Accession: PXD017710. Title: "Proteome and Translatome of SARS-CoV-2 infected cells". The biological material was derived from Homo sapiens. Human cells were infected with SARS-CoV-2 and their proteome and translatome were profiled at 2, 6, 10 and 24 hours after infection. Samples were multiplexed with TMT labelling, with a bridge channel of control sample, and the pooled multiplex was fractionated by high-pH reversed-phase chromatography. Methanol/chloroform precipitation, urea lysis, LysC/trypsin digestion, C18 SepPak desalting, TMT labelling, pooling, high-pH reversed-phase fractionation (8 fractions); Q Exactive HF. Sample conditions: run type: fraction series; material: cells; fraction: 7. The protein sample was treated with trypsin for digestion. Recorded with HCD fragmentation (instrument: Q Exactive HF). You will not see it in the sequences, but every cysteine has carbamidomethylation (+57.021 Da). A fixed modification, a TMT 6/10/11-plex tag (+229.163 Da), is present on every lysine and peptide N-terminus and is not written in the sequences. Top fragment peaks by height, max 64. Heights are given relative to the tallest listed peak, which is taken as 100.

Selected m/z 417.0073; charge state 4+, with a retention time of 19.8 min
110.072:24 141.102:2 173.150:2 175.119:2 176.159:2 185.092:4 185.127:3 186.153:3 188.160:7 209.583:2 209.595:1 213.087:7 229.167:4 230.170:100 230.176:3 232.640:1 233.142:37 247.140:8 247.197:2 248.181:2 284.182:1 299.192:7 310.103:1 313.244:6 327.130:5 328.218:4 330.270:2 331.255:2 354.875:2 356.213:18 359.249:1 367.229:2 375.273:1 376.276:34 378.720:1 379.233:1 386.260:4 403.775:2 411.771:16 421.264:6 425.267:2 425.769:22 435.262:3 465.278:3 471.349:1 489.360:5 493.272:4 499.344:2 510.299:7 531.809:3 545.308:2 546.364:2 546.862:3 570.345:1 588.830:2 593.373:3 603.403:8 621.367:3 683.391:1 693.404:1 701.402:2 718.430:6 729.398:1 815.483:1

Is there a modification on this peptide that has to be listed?
Yes: dehydration on S1.

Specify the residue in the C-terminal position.
Lysine (K)

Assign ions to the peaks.
110.072 immonium H, 230.170 whole tag, 247.140 b3++, 284.182 b4+++, 299.192 b1+, 327.130 internal PDN, 328.218 a2+, 354.875 b6+++, 356.213 b2+, 359.249 y1-NH3+, 376.276 y1+, 425.769 b4++, 465.278 a3+, 471.349 y2-H2O+, 489.360 y2+, 493.272 b3+, 531.809 b6++, 570.345 internal KPD, 588.830 b7++, 603.403 y3+, 701.402 y4-NH3+, 718.430 y4+, 815.483 y5+

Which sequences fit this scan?
S(-h2o)GHKPDNIK, probability 0.90